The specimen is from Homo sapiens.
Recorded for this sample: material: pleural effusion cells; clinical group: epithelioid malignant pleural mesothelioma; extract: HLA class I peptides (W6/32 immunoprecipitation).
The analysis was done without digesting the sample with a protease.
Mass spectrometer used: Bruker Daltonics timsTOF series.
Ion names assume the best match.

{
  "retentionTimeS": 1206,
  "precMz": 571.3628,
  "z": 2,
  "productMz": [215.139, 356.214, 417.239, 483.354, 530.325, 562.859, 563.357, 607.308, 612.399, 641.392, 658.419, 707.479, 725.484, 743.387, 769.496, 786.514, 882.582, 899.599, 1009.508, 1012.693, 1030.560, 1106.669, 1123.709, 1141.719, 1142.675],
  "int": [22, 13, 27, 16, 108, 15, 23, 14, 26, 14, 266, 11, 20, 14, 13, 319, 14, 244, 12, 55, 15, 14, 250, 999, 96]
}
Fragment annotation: 417.239: y3; 530.325: y4; 658.419: y5; 786.514: y6; 899.599: y7; 1012.693: y8; 356.214: b3; 612.399: b5; 725.484: b6; 641.392: y5-NH3; 769.496: y6-NH3; 882.582: y7-NH3; 707.479: b6-H2O; 215.139: a2; 562.859: parent-NH3++; 1141.719: parent; 483.354: int(IIKK)
Assignment: EIIKKLIER (confident)
Modified residues: none | Chemical formula: C52H96N14O14 | Theoretical neutral mass: 1140.7230 Da | Mass error: -10.5 ppm | Intensity explained: 83% | Bond coverage: 6 of 8 | Neutral mass: 1140.711 Da | Residues whose order the peaks leave open: I7-R9